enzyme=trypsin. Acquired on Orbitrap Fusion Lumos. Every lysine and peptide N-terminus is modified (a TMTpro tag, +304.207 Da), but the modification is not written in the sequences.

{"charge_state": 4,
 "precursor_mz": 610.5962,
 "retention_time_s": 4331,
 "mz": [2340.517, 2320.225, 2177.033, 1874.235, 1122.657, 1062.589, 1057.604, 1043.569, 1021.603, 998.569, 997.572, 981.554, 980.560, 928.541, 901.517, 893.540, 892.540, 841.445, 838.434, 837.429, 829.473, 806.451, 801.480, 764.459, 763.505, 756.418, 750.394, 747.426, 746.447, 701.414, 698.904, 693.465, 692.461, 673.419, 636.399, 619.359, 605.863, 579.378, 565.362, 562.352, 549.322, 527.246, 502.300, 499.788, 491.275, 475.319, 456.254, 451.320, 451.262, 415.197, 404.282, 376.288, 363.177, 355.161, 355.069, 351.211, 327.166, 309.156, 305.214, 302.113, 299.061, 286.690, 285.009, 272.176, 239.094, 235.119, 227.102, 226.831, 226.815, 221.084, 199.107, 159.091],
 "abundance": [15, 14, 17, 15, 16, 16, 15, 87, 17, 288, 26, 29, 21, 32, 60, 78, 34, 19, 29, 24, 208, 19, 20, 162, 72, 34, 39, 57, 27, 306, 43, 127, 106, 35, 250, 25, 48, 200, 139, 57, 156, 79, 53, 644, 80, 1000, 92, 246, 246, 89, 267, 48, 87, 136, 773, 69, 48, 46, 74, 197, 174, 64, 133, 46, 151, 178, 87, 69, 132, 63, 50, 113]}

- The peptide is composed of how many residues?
  Peptide length = 16 residues.

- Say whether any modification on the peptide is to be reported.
  No modification to report.

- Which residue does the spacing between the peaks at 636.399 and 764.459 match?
  It works out to 128.060, which fits glutamine (Q) (residue mass 128.059).

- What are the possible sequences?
  VAPEQVDWIVPHQANK
Confidence: firm, 99%

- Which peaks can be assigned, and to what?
  159.09 → Imm-W
199.11 → int. PE-CO
227.10 → int. PE
235.12 → int. PH
302.11 → int. DW
305.21 → tag ion
355.16 → int. PEQ
363.18 → int. PHQ
376.29 → a1+
404.28 → b1+
415.20 → int. DWI
451.26 → y5++
451.32 → y1+
475.32 → b2+
491.28 → y6-NH3++
499.79 → y6++
549.32 → y7++
565.36 → y2+
605.86 → y8++
636.40 → y3+
673.42 → a4+
698.90 → y9++
701.41 → b4+
746.45 → y4-H2O+
747.43 → y4-NH3+
756.42 → y10++
764.46 → y4+
801.48 → a5+
829.47 → b5+
901.52 → y5+
928.54 → b6+
998.57 → y6+
1043.57 → b7+

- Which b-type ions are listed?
  b1, b2, b4, b5, b6 and b7.